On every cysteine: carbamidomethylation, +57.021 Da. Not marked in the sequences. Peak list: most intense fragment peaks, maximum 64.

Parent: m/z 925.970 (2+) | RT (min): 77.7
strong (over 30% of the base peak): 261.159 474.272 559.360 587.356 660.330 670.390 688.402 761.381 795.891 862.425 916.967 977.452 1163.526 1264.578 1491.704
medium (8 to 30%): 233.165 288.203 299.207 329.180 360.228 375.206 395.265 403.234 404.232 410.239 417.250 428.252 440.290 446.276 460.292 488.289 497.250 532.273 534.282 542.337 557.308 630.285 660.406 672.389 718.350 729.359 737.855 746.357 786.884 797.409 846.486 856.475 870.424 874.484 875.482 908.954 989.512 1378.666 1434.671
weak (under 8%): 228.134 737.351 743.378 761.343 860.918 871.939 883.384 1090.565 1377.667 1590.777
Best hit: LFVGGLTWDTTQEDLR
Match probability: 0.99
Modified residues: none
Elemental formula: C83H127N21O27
Calculated monoisotopic mass: 1849.9210 Da
Explained intensity: 81%
Bond coverage: 13 of 15
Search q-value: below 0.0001
Precursor neutral mass: 1849.925 Da
Order taken from the database: L1-F2, L15-R16
Annotated peaks: {"288.203": "y2+", "403.234": "y3+", "532.273": "y4+", "660.330": "y5+", "761.381": "y6+", "862.425": "y7+", "977.452": "y8+", "1163.526": "y9+", "1264.578": "y10+", "1377.667": "y11+", "1434.671": "y12+", "1491.704": "y13+", "746.357": "y13++", "1590.777": "y14+", "795.891": "y14++", "261.159": "b2+", "360.228": "b3+", "417.250": "b4+", "474.272": "b5+", "587.356": "b6+", "688.402": "b7+", "874.484": "b8+", "989.512": "b9+", "1090.565": "b10+", "737.351": "y13-H2O++", "786.884": "y14-H2O++", "860.918": "y15-NH3++", "670.390": "b7-H2O+", "856.475": "b8-H2O+", "233.165": "a2+", "446.276": "a5+", "559.360": "a6+", "660.406": "a7+", "846.486": "a8+", "916.967": "parent-H2O++", "228.134": "GGL internal", "329.180": "GGLT internal", "1378.666": "y11+ isotope"}

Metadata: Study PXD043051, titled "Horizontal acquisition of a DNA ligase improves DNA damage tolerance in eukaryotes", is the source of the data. Species: Adineta vaga. Sample conditions: material: whole animal soluble protein extract. Proteolysis: trypsin. The mass spectrometer was timsTOF Pro.